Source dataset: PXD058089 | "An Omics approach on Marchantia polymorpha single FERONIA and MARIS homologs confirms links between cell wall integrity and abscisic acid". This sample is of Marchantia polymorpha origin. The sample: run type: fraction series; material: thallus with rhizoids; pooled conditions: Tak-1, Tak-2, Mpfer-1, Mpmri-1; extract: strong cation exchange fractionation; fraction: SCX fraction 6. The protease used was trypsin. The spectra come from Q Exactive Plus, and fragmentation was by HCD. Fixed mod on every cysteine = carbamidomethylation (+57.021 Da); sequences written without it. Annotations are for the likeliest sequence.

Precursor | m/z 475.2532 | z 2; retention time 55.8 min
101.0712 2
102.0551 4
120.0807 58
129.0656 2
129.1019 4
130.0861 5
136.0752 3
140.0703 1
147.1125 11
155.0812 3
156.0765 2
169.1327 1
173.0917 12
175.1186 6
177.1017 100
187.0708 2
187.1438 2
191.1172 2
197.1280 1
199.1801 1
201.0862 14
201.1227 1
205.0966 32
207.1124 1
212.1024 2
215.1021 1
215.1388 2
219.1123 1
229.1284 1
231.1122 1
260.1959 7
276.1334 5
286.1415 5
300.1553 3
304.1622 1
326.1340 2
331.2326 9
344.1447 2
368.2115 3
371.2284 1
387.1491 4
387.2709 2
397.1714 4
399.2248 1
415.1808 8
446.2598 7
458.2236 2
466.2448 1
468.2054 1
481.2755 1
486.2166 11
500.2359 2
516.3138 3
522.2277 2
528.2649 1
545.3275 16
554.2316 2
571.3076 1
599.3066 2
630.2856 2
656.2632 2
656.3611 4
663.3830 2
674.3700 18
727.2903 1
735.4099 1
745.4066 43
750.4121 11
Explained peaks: imm. E = 102.0551 | imm. F = 120.0807 | y1-H2O = 129.1019 | y1-NH3 = 130.0861 | y1 = 147.1125 | a2 = 177.1017 | internal-DA = 187.0708 | internal-FA-CO = 191.1172 | b2 = 205.0966 | internal-VD = 215.1021 | internal-FA = 219.1123 | y2 = 260.1959 | b3 = 276.1334 | internal-VDA = 286.1415 | internal-AEV = 300.1553 | internal-EVD-H2O = 326.1340 | y3 = 331.2326 | internal-EVD = 344.1447 | internal-VDAI = 399.2248 | internal-AEVD = 415.1808 | y4 = 446.2598 | p-H2O(2+) = 466.2448 | y5 = 545.3275 | y6-H2O = 656.3611 | y6 = 674.3700 | y7 = 745.4066
What it could be:
1. GFAEVDAIK: 99%
Mods: none
Formula: C43H68N10O14
Precursor error: +0.2 ppm
Precursor neutral mass: 948.492 Da
Order taken from the database: G1-F2
Another precursor seems to contribute: AESFEVLR (2+, m/z 475.75): y1 = 175.1186 | b2 = 201.0862 | y3 = 387.2709 | y4 = 516.3138 | y5 = 663.3830 | y6 = 750.4121